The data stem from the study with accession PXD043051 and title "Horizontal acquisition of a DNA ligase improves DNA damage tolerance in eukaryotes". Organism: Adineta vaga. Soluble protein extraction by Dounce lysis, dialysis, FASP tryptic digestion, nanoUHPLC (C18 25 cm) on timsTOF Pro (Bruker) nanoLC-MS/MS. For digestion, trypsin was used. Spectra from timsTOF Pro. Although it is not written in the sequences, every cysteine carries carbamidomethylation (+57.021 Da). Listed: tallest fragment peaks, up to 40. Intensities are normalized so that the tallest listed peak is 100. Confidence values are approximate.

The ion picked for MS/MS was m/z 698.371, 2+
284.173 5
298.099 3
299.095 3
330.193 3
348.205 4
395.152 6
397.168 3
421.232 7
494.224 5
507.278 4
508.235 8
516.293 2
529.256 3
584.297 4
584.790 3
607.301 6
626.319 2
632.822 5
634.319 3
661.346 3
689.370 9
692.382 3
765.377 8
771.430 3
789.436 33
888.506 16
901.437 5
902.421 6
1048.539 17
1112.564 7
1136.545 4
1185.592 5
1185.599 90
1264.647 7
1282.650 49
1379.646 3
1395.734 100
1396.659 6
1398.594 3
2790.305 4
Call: IPHCVPISAHHK
Posterior probability: 99%
Modifications: only the fixed ones | Formula: C62H98N20O15S | Matched intensity: 67% | Cleavages seen: 8 of 11 | Precursor neutral mass: 1394.727 Da | Stretches of unproven order: I7-A9, H11-K12
Peak labels: 284.173 is y2, 298.099 is int. HC, 330.193 is b3-H2O, 348.205 is b3, 395.152 is int. PHC, 397.168 is int. HCV, 421.232 is y3, 508.235 is b4, 584.297 is y10-H2O²⁺, 584.790 is y10-NH3²⁺, 607.301 is b5, 632.822 is y11-H2O²⁺, 689.370 is p-H2O²⁺, 692.382 is y6, 771.430 is y7-H2O, 789.436 is y7, 888.506 is y8, 1048.539 is y9, 1112.564 is b10, 1185.592 is y10, 1264.647 is y11-H2O, 1282.650 is y11, 1395.734 is p